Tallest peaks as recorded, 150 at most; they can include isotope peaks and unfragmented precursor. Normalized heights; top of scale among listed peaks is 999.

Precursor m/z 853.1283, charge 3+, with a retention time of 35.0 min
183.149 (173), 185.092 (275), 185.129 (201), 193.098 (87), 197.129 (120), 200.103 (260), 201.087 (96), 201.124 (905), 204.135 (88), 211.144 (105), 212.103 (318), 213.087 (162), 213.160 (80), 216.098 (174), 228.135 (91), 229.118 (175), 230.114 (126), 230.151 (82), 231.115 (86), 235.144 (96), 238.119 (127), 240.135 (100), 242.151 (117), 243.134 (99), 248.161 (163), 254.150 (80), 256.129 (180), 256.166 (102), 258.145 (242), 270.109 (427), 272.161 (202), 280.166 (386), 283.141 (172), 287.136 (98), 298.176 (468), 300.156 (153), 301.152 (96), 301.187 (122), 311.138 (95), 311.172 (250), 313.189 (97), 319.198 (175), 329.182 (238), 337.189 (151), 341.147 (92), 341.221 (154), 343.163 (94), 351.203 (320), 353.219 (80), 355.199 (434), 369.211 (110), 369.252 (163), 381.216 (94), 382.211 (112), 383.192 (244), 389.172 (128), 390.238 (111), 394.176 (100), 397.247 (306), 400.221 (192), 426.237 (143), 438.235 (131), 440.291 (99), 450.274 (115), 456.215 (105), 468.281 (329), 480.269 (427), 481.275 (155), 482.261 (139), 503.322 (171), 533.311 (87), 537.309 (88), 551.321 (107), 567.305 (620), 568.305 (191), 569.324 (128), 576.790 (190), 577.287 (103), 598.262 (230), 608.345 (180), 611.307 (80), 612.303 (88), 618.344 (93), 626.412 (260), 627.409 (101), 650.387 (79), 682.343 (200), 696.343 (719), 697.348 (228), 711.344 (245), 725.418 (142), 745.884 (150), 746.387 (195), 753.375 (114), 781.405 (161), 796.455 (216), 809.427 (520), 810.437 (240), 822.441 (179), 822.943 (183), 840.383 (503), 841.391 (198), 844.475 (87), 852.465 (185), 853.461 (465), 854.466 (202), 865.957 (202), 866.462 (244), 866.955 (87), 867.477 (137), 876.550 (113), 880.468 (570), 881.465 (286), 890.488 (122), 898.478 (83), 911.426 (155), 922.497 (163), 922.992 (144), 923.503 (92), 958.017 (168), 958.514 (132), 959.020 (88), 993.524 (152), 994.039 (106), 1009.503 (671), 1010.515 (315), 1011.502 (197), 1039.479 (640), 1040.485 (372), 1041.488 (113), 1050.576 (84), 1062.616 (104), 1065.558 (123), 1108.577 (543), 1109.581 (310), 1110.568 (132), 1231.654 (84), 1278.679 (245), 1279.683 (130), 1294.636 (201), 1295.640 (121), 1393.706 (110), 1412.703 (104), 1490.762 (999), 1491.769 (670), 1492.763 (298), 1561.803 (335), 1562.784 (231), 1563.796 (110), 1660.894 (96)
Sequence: TVAPSLVASAVAPDGIVEAIESPAHR
Confidence in the match: 99%
Runners-up: none close
PTMs: none; Elemental formula: C112H185N31O37; Share of listed intensity explained: 52%; Protein: gamma-glutamyl-gamma-aminobutyrate hydrolase (NITMOv2_0185, A0A0K2G6R9); Location: 186-211; Taxon: Nitrospira moscoviensis; Order not fixed by the main ion series: T1-V2, S5-L6, V7-S9, A10-V11, G15-I16, P23-R26
Peak annotations: y(14) at 1490.762, b(2) at 201.124, y(6) at 696.343, y(9) at 1009.503, y(14) iso1 at 1491.769, y(5) at 567.305, y(8) at 880.468, y(10) at 1108.577, y(7) at 809.427, int. PSL at 298.176, int. VAPS at 355.199, int. PDG at 270.109, y(4) at 480.269, int. PSL-H2O at 280.166, y(15) at 1561.803, int. PSLVA at 468.281, b(4)-H2O at 351.203, int. ASA-H2O at 212.103, y(9) iso1 at 1010.515, y(10) iso1 at 1109.581, int. PSLV at 397.247, y(14) iso2 at 1492.763, y(8) iso1 at 881.465, y(12) at 1278.679, y(17)(2+) at 866.462, int. VAPD at 383.192, int. VAS at 258.145, y(7) iso1 at 810.437, int. VASA at 329.182, y(6) iso1 at 697.348, b(3) at 272.161, y(14)(2+) iso1 at 746.387, y(5) iso1 at 568.305, int. APS at 256.129, y(15)(2+) at 781.405, y(4) iso1 at 481.275, a(4) at 341.221, int. VEA at 300.156, y(14)(2+) at 745.884, int. PDGIV at 482.261, b(5)-H2O at 438.235, y(12) iso1 at 1279.683, b(6) at 569.324, int. APS-H2O at 238.119, int. ASA at 230.114, int. AVA at 242.151, b(4) at 369.211, y(13) at 1393.706, b(6)-H2O at 551.321, int. VAS-H2O at 240.135, int. APDG at 341.147, b(3)-H2O at 254.150, int. PDGIVE at 611.307, b(7)-H2O at 650.387

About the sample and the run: The sample was taken from Nitrospira moscoviensis. Sample details: strain: M-1; genome: NZ_CP011801.1; material: cells; medium: NOB mineral salts medium with nitrite; setting: membrane bioreactor, steady state; extract: membrane protein fraction (DDM solubilised). Enzyme used for proteolysis: trypsin. Data acquired on Q Exactive.